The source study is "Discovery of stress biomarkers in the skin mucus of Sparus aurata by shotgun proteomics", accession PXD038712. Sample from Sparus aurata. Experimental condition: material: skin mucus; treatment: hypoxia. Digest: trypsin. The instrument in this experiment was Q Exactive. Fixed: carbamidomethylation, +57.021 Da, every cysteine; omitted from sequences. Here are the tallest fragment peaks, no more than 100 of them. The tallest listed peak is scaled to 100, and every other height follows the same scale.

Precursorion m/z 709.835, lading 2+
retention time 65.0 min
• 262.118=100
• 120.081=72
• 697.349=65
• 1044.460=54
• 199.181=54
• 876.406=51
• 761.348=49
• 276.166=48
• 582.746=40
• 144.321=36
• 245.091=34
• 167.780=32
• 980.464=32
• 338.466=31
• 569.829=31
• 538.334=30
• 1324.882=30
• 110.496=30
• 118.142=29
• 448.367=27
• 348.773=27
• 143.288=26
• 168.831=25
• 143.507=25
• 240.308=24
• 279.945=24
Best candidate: FNLPGEPPESM[Oxidation]GK, probability 90%
PTMs: oxidation on M11; Chemical formula: C62H95N15O21S; Share of listed intensity explained: 40%; Backbone bonds with an ion: 3 of 12; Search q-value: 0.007; Precursor neutral mass: 1417.655 Da; Residues the ladder does not order: F1-N2, P4-E6, P7-K13
Peak labels:
120.081  imm F
245.091  b2-17
262.118  b2
697.349  y7-64
761.348  y7
980.464  y10-64
1044.460  y10